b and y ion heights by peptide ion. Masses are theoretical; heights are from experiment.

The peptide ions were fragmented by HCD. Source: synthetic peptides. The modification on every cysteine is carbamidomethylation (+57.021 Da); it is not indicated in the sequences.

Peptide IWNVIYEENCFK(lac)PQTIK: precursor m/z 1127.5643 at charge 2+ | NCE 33
147.113 63 y1
260.197 26 y2
300.171 365 b2
361.245 130 y3
414.214 615 b3
489.303 30 y4
513.282 225 b4
586.356 999 y5
626.366 47 b5
786.472 125 y6
933.540 53 y7

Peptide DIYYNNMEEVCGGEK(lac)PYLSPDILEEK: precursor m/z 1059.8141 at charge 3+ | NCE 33
147.113 704 y1
229.118 502 b2
392.182 441 b3
930.478 557 y8
1043.414 481 b8
1043.562 450 y9
1303.678 999 y11

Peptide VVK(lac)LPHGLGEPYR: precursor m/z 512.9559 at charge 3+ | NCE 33
175.119 196 y1
199.144 168 b2
338.182 13 y2
399.260 48 b3
402.242 13 b7^2+
435.235 250 y3
464.735 567 y8^2+
513.262 553 y9^2+
564.278 28 y4
569.804 135 y10^2+
621.299 221 y5
669.862 405 y11^2+
719.396 119 y12^2+
734.383 124 y6
791.405 758 y7
928.464 205 y8
1025.516 999 y9
1138.600 111 y10

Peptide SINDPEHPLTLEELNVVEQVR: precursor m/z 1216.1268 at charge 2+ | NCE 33
175.119 685 y1
201.123 211 b2
315.166 104 b3
402.246 167 y3
430.193 229 b4
527.246 74 b5
531.289 79 y4
630.357 124 y5
656.289 153 b6
793.348 465 b7
843.468 87 y7
888.486 81 y15^2+
956.552 77 y8
1001.534 176 y17^2+
1085.595 116 y9
1214.638 237 y10
1327.722 151 y11
1428.769 253 y12
1638.906 999 y14

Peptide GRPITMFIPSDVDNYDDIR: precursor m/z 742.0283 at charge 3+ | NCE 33
175.119 304 y1
214.130 28 b2
288.203 579 y2
328.681 34 b6^2+
402.215 125 b7^2+
403.230 98 y3
458.757 40 b8^2+
518.257 82 y4
525.314 86 b5
654.789 218 y11^2+
656.355 415 b6
681.320 126 y5
795.363 290 y6
803.423 999 b7
910.390 350 y7
916.507 755 b8
1009.458 210 y8
1025.483 44 b18^2+
1124.485 166 y9
1211.517 340 y10
1215.619 75 b11
1308.570 834 y11

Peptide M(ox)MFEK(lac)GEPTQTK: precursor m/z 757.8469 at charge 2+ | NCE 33
147.113 157 y1
248.160 205 y2
279.083 682 b2
376.219 106 y3
426.152 148 b3
477.267 69 y4
555.194 74 b4
574.320 999 y5
703.362 91 y6
760.384 626 y7
941.374 55 b7
960.500 461 y8
1089.542 312 y9
1236.611 695 y10

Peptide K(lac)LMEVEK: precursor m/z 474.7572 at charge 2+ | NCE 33
147.113 348 y1
276.155 311 y2
314.207 209 b2
375.224 285 y3
445.248 165 b3
504.266 203 y4
574.291 87 b4
635.307 999 y5
673.359 27 b5
748.391 507 y6

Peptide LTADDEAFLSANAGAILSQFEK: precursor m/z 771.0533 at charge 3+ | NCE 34
147.113 314 y1
215.139 332 b2
276.155 131 y2
401.203 127 b4
423.224 447 y3
516.230 88 b5
551.282 217 y4
638.314 932 y5
716.310 233 b7
751.398 908 y6
863.378 304 b8
864.483 443 y7
935.520 204 y8
976.462 155 b9
992.541 999 y9
1063.578 276 y10
1177.621 139 y11
1335.690 113 y13

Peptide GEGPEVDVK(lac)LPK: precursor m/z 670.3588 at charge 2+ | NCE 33
147.113 182 y1
187.071 189 b2
244.093 94 b3
244.166 999 y2
341.146 35 b4
357.250 234 y3
470.188 35 b5
548.816 328 y9^2+
557.366 218 y4
569.257 37 b6
577.327 46 y10^2+
656.434 232 y5
684.284 20 b7
771.461 762 y6
870.529 520 y7
999.572 267 y8
1096.625 66 y9
1153.646 98 y10

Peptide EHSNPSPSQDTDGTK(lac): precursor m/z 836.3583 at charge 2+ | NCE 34
110.071 999 imm. H
354.141 28 b3
648.260 14 b12^2+
703.307 67 y13^2+
708.305 40 y6
749.321 54 b7
836.353 16 b8
836.363 16 y7
964.412 141 b9
1079.439 141 b10
1180.487 42 b11

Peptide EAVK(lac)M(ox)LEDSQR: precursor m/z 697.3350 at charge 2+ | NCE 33
175.119 566 y1
201.087 459 b2
303.178 67 y2
390.210 241 y3
505.237 381 y4
547.761 293 y8^2+
597.295 76 y9^2+
634.279 447 y5
747.363 999 y6
894.399 765 y7
1094.515 511 y8
1193.583 123 y9